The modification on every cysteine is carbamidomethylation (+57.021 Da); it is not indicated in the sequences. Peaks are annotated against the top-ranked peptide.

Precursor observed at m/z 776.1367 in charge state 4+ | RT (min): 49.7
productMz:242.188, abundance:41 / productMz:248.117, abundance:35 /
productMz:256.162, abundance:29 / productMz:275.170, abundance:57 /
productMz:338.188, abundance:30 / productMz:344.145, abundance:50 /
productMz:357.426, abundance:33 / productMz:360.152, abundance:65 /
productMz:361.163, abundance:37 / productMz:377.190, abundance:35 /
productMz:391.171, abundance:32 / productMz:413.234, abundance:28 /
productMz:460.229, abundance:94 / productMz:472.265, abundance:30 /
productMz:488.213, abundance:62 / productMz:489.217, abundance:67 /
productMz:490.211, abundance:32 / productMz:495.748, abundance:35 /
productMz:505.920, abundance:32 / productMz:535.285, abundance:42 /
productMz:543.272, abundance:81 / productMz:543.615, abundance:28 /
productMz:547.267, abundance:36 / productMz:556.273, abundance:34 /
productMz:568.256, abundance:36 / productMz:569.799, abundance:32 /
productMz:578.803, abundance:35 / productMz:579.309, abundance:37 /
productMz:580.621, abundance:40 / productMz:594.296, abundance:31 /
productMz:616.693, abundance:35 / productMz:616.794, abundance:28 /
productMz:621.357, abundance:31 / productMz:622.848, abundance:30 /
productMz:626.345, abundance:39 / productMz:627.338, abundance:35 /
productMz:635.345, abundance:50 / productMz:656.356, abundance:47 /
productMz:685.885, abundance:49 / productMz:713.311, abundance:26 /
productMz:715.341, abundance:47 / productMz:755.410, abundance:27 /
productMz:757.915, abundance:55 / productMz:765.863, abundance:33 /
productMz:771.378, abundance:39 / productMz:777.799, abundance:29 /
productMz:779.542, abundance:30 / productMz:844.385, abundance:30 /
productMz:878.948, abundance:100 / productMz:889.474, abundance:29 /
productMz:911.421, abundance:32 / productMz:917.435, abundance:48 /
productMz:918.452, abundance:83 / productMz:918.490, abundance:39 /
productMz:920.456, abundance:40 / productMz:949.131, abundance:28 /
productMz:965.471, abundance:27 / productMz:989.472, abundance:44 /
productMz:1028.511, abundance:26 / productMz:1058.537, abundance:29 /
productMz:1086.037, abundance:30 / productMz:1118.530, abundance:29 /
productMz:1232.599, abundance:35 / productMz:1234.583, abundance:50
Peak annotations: {"y3": 275.170, "y5": 543.272, "y6": 656.356, "y7": 771.378, "y8": 918.452, "y9": 989.472, "y10": 1118.530, "y11^2": 616.794, "b2": 242.188, "b9^2": 535.285, "b10^2": 578.803, "b11^2": 635.345, "b14^3": 543.615, "b15^2": 878.948, "y7-18^2": 377.190, "b10-18^2": 569.799, "b11-18^2": 626.345, "internal VDE": 344.145, "internal PFDQ": 488.213, "internal PFDQIN": 715.341, "b10^2 13C": 579.309}
Top hit: IKVDEFVTHSLPFDQINEAFDLMHAGK
Estimated confidence: firm
Not ruled out: n/a
Modified residues: none
Formula: C141H213N35O42S
Calculated mass: 3100.5328 Da
Precursor error: -4.9 ppm
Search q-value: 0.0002
Measured neutral mass: 3100.518 Da

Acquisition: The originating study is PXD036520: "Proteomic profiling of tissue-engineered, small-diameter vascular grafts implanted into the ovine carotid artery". The sample was taken from Ovis aries. Proteomic profiling of biodegradable small-diameter tissue-engineered vascular grafts explanted from the sheep carotid artery after long-term implantation, to find molecular signatures of graft remodelling or failure. Grafts are compared with intact contralateral carotid arteries from the same animals. Cleavage enzyme: trypsin. The instrument used was timsTOF Pro.